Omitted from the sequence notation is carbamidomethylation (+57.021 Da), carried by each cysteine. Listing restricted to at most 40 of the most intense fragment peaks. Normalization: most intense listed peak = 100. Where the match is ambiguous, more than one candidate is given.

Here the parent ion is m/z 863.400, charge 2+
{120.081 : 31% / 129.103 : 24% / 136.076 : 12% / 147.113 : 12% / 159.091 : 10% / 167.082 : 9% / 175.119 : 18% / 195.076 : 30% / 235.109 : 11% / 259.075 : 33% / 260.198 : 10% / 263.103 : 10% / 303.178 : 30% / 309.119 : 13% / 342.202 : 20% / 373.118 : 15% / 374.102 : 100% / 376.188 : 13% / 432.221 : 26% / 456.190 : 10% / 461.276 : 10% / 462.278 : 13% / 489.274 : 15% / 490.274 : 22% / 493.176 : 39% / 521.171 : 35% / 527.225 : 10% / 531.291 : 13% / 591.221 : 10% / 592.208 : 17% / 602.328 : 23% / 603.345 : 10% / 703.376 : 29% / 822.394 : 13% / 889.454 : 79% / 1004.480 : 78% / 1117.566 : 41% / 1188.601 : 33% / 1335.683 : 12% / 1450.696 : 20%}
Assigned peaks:
m/z 175.119: y1 +R
m/z 303.178: y3 +AG
m/z 432.221: y4 +E
m/z 531.291: y5 +V
m/z 602.328: y6 +A
m/z 703.376: y7 +T
m/z 889.454: y8 +W
m/z 1004.480: y9 +D
m/z 1117.566: y10 +I
m/z 1188.601: y11 +A
m/z 1335.683: y12 +F
m/z 1450.696: y13 +D
m/z 259.075: b2-NH3
m/z 373.118: b3-H2O
m/z 374.102: b3-NH3
m/z 521.171: b4-NH3
m/z 591.221: b5-H2O
m/z 592.208: b5-NH3
m/z 235.109: int(DF-CO)
m/z 263.103: int(DF)
m/z 120.081: immonium F
m/z 159.091: immonium W
Matches:
  QM(+15.99)DFAIDWTAVEAGR | 0.99
Modifications: oxidation on M2
Theoretical neutral mass: 1724.7828 Da
Share of listed intensity explained: 70%
Backbone bonds with an ion: 12 of 14
Organism: Homo sapiens

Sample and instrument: Taxonomy: Homo sapiens. Sample conditions: material: ejaculated spermatozoa. The protein sample was treated with trypsin for digestion. Fragmentation was done with HCD.